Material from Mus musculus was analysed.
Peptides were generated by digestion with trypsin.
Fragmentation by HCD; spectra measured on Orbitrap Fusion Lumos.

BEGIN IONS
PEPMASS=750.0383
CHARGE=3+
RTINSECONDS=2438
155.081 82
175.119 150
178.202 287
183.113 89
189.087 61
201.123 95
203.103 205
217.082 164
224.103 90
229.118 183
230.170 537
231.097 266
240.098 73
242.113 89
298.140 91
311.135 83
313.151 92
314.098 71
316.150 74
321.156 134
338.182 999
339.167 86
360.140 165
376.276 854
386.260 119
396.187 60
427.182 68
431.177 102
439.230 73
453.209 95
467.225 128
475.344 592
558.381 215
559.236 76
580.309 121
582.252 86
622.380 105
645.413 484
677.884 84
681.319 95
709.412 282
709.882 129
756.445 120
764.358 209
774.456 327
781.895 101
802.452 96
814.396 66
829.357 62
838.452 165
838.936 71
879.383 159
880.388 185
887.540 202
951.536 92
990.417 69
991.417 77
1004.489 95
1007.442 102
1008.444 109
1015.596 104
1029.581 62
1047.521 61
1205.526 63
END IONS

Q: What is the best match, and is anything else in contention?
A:
* TEEAQQGSPGPSGALESM[Oxidation]VK[TMT6plex]: 0.99

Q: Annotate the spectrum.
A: 203.103 = a2, 224.103 = int. GSP-H2O, 230.170 = whole tag, 231.097 = b2, 242.113 = int. GSP, 313.151 = int. PSGA, 339.167 = int. SPGP, 360.140 = b3, 376.276 = y1, 396.187 = int. PGPSG, 431.177 = b4, 467.225 = int. PGPSGA, 475.344 = y2, 558.381 = y3-CH4SO, 559.236 = b5, 622.380 = y3, 645.413 = y4-CH4SO, 709.412 = y4, 774.456 = y5-CH4SO, 838.452 = y5, 887.540 = y6-CH4SO, 951.536 = y6, 1015.596 = y8-CH4SO

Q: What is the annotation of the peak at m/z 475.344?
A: m/z 475.344: y2, the last 2 residues (VK), charge 1+.

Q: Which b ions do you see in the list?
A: b2, b3, b4 and b5.